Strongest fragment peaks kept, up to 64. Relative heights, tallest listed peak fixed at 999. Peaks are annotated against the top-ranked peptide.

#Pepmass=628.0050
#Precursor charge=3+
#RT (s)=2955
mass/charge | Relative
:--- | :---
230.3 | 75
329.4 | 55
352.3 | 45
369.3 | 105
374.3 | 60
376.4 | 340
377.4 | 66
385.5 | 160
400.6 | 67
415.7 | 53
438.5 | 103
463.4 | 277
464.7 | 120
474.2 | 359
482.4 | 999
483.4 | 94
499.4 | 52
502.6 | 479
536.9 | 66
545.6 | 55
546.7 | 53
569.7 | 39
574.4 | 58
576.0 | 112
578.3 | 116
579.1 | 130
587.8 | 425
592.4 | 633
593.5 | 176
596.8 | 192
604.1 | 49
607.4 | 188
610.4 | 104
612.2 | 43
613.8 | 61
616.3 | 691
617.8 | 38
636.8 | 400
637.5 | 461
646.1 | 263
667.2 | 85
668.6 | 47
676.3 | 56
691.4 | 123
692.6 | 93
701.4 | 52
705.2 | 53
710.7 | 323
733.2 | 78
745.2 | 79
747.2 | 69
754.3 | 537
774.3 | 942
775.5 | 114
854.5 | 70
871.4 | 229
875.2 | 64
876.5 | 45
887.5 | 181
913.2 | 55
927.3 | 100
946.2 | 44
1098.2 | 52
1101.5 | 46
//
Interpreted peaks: 592.4 is y3, 754.3 is b13++, 502.6 is b8++, 636.8 is b11-H2O++, 474.2 is b7++, 376.4 is y1, 710.7 is b12++, 463.4 is y2, 646.1 is b11++, 596.8 is b10++, 593.5 is y3 isotope, 691.4 is y4, 464.7 is b7-H2O++, 438.5 is b6++, 536.9 is b9-H2O++, 377.4 is y1 isotope, 574.4 is y3-H2O, 676.3 is b4, 701.4 is b12-H2O++, 604.1 is y10++
Best match: (+229.16)-AM(+15.99)DLAQAGSTVESK(+229.16)
ID confidence: almost certain, 99%
Theoretical neutral mass: 1880.9919 Da | Error: +0.7 ppm | Share of listed intensity explained: 41% | Backbone bonds with an ion: 8 of 13 | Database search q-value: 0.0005 | Taxon: Homo sapiens | Order taken from the database: A1-L4, A5-Q6, S9-T10

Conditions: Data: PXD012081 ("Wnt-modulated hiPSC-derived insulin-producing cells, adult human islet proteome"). The sample was prepared from Homo sapiens. Recorded for this sample: run type: fraction series; material: hiPSC-derived pancreatic endocrine cells and adult pancreatic islets (mixed in TMT pool); extract: basic pH reversed-phase peptide fraction. Protease: trypsin. Note that the data were acquired on Orbitrap Fusion with CID fragmentation. Fragment m/z values are accurate only to about 0.5.